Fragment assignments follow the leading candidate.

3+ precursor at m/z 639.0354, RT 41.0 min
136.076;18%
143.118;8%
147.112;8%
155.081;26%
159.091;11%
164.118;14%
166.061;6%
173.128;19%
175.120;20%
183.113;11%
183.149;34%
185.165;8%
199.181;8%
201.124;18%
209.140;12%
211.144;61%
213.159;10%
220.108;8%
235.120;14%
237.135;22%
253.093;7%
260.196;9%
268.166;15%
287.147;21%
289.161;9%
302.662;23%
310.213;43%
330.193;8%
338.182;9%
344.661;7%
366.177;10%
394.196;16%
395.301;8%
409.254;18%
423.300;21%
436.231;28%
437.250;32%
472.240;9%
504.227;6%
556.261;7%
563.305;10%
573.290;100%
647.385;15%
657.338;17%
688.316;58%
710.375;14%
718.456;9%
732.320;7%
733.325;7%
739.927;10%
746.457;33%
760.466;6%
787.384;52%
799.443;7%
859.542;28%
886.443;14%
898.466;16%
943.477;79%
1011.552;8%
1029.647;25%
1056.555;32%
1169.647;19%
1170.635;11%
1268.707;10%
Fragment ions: y4 at 573.290, y8 at 943.477, PL internal at 211.144, y5 at 688.316, y6 at 787.384, PLV internal at 310.213, PL-28 internal at 183.149, b7 at 746.457, y9 at 1056.555, b4 at 437.250, y3 at 436.231, b8 at 859.542, b10 at 1029.647, VH internal at 237.135, y4(2+) at 287.147, PLVL internal at 423.300, y1 at 175.120, y10 at 1169.647, a2 at 173.128, b2 at 201.124, a4 at 409.254, y6(2+) at 394.196, b6 at 647.385, HP internal at 235.120, y7 at 886.443, VH-28 internal at 209.140, b2-18 at 183.113, y13(2+) at 739.927, y11 at 1268.707, LV internal at 213.159, y8(2+) at 472.240, y2 at 289.161, a7 at 718.456, TVH internal at 338.182, LV-28 internal at 185.165, y14-18(2+) at 799.443, y4-17 at 556.261, y5(2+) at 344.661, DH internal at 253.093
Candidate: VTVHPLVLLGVVDHFNR
Estimated confidence: 99%
Also possible: -
PTMs: none; Formula: C89H143N25O22; Calculated monoisotopic mass: 1914.0840 Da; Mass error: +0.2 ppm; Cleavages seen: 13 of 16; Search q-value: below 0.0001; Source protein: 26S proteasome non ATPase regulatory subunit 7 (EmuJ_000687300, A0A068Y4B6); Organism: Echinococcus multilocularis; Observed mass: 1914.084 Da; Residues the ladder does not order: V1-T2, V3-H4, P5-L6

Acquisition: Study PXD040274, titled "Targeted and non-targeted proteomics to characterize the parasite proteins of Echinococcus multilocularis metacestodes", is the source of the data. In terms of species, the sample is from Echinococcus multilocularis. Sample conditions: material: metacestode vesicle tissue; method: nanoLC C18, Q Exactive, data-dependent label-free. enzyme=trypsin. Precursors were fragmented using HCD.